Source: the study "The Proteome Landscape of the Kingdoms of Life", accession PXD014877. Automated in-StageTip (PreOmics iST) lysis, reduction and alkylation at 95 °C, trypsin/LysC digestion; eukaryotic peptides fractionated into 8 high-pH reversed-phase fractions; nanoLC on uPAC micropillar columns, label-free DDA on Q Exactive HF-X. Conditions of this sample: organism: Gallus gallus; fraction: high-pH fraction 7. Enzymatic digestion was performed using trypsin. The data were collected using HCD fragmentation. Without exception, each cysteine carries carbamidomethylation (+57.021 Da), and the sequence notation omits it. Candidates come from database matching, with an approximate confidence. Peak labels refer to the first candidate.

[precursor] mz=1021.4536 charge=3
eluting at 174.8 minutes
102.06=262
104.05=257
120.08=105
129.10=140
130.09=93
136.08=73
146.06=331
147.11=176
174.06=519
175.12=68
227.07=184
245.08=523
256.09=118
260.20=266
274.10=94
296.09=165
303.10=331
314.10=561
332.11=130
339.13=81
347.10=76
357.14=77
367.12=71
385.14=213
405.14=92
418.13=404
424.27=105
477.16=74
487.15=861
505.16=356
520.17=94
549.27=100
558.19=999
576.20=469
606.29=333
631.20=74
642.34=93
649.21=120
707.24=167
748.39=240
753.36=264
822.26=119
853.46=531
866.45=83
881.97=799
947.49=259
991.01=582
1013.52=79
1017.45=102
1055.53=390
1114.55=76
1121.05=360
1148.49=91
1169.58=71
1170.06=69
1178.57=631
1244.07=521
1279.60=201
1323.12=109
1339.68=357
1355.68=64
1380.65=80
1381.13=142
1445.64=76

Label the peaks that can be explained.
b5-H2O at 558.19, b4-H2O at 487.15, y15 2+ at 881.97, y20 2+ at 1178.57, y17 2+ at 991.01, internal EDS-H2O at 314.10, y14 2+ at 853.46, internal ED at 245.08, y21 2+ at 1244.07, b1 at 174.06, b5 at 576.20, b3 at 418.13, y18 2+ at 1055.53, y19 2+ at 1121.05, y11 at 1339.68, b4 at 505.16, y5 at 606.29, b2 at 303.10, a1 at 146.06, y2 at 260.20, y6 at 753.36, imm E at 102.06, y16 2+ at 947.49, imm M at 104.05, y12 2+ at 748.39, y22 2+ at 1279.60, internal ED-H2O at 227.07, y1 at 147.11, b6 at 707.24, y1-H2O at 129.10, internal EDS at 332.11, b7 at 822.26, internal DSA-H2O at 256.09, y23 2+ at 1323.12, internal GPLR at 424.27, imm F at 120.08, y4 at 549.27, internal DSA at 274.10, y1-NH3 at 130.09, internal DSAM at 405.14, y7 at 866.45, y8 at 1013.52, internal GCE at 347.10, a4 at 477.16, y20-NH3 2+ at 1170.06

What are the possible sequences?
1. [+42.0106]-MEDSAMDMESMGPLRPQTFLFGCELK [99%]